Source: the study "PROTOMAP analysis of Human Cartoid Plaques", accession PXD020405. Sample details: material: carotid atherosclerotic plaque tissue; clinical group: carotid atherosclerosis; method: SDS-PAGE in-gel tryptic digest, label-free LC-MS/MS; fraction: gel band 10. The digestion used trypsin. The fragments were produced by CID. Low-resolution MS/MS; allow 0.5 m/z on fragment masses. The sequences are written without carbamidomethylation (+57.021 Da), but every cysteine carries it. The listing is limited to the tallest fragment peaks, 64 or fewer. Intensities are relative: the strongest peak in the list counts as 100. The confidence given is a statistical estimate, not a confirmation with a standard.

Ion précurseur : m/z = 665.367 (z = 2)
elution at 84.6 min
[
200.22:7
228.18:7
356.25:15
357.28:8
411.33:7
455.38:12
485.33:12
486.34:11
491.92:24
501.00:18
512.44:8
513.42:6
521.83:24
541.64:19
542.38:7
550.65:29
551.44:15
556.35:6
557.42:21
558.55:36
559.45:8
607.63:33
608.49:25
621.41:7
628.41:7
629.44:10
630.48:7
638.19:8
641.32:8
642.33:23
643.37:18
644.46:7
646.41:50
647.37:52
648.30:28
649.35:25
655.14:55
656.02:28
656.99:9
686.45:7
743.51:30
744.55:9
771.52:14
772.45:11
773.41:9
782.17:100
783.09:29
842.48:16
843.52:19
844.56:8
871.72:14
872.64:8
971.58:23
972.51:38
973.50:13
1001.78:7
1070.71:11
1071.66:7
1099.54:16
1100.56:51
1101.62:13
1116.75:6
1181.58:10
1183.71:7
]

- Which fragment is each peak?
  557.42 -> y5, 743.51 -> y7, 871.72 -> y8, 501.00 -> y9^2, 558.55 -> y10^2, 607.63 -> y11^2, 1070.71 -> b10, 1183.71 -> b11, 356.25 -> y3-NH3, 641.32 -> b6-NH3, 744.55 -> y7 iso1, 872.64 -> y8 iso1, 1071.66 -> b10 iso1

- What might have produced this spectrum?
  DVDEKADIALIK (0.98)